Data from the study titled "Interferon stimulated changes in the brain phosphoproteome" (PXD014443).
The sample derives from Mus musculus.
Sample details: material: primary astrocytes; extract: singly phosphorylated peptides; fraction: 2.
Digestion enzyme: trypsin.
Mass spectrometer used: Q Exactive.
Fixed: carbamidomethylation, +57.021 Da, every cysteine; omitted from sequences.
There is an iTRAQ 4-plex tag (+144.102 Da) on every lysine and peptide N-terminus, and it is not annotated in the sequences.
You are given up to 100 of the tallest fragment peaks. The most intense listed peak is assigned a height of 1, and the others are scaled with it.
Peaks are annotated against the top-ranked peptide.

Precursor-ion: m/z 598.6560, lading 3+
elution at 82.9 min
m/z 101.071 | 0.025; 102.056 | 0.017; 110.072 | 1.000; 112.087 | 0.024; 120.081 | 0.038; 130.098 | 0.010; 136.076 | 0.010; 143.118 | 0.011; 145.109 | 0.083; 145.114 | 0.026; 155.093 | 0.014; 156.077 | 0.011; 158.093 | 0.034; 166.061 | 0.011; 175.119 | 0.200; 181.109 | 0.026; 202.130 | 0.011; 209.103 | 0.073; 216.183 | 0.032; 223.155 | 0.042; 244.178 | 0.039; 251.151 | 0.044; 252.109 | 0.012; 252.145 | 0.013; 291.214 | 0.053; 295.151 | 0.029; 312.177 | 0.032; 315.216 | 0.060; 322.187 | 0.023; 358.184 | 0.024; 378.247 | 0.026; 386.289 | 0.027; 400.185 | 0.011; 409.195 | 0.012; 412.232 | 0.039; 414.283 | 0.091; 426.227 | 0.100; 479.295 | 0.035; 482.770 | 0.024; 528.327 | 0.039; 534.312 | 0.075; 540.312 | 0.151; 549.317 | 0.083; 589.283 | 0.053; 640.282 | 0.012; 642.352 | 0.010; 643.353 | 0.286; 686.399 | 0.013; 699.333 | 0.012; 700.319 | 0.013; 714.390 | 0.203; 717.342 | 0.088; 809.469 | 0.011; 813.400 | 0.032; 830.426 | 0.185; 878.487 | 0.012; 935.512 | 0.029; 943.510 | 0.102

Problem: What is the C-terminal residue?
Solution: R = arginine.

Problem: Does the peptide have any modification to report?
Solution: No, nothing to report.

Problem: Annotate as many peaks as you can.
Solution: 101.071: imm. Q; 110.072: imm. H; 112.087: imm. R-NH3; 136.076: imm. Y; 145.109: intact tag; 158.093: y1-NH3; 175.119: y1; 181.109: internal AH-CO; 209.103: internal AH; 216.183: a1; 223.155: internal HL-CO; 244.178: b1; 251.151: internal HL; 252.109: internal NH; 312.177: y2; 315.216: b2; 322.187: internal AHL; 386.289: a3; 400.185: internal AVND; 409.195: y3-NH3; 414.283: b3; 482.770: b8^2; 528.327: b4; 589.283: y4; 643.353: b5; 686.399: a6; 700.319: y5-NH3; 714.390: b6; 717.342: y5; 813.400: y6-NH3; 830.426: y6; 943.510: y7

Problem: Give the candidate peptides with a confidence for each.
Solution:
1) VAVNDAHLLQYNHR (confidence 0.99)

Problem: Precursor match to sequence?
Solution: That is an error of +0.4 ppm, since the calculated m/z is 598.6558.

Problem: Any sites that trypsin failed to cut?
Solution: Zero.

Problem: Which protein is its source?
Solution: Galectin-3 (Lgals3, P16110), residues 225 to 238.

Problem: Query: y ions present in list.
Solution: y1, y2, y4, y5, y6 and y7.